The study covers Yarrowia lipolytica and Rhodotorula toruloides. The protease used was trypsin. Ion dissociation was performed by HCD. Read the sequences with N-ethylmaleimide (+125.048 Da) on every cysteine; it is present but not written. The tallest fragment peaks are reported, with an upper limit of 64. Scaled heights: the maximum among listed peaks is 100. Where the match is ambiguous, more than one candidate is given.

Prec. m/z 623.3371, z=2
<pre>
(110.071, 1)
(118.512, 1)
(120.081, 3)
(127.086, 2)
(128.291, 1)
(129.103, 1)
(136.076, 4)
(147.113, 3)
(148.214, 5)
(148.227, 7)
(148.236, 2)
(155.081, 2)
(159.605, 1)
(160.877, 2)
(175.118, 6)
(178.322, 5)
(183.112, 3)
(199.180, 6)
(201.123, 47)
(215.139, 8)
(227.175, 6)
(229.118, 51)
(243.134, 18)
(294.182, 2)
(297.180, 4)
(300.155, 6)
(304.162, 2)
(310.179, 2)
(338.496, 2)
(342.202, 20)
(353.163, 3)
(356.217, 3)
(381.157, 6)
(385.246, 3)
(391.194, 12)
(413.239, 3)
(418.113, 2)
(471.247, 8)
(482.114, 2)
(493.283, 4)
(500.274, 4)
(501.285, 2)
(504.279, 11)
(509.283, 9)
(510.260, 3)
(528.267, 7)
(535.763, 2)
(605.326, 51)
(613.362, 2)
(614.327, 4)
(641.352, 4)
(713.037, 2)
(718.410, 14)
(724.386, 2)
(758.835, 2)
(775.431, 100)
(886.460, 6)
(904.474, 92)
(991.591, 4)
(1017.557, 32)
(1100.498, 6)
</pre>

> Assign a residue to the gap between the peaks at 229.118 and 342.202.
The distance between the peaks is 113.084, which fits the residue mass of leucine or isoleucine (L/I), 113.084.

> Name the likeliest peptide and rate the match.
DLLEGITLSER, secure

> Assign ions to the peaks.
175.118 = y1, 304.162 = y2, 391.194 = y3, 504.279 = y4, 605.326 = y5, 718.410 = y6, 775.431 = y7, 904.474 = y8, 1017.557 = y9, 509.283 = y9 2+, 229.118 = b2, 342.202 = b3, 471.247 = b4, 528.267 = b5, 641.352 = b6, 886.460 = y8-H2O, 500.274 = y9-H2O 2+, 510.260 = b5-H2O, 724.386 = b7-H2O, 201.123 = a2, 614.327 = precursor-H2O 2+, 199.180 = internal-LL-CO, 215.139 = internal-IT, 227.175 = internal-LL, 243.134 = internal-LE, 300.155 = internal-LEG, 356.217 = internal-LLE, 385.246 = internal-GITL, 413.239 = internal-LLEG

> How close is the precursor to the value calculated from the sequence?
The m/z should be 623.3379 in theory, so the error is -1.3 ppm.

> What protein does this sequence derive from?
non-specific serine/threonine protein kinase (FGENESH: predicted gene_6.197, A0A0K3CCE8, Rhodotorula toruloides), residues 896 to 906; the same sequence is also encoded elsewhere (other genes: 2).

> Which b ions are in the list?
b2, b3, b4, b5 and b6.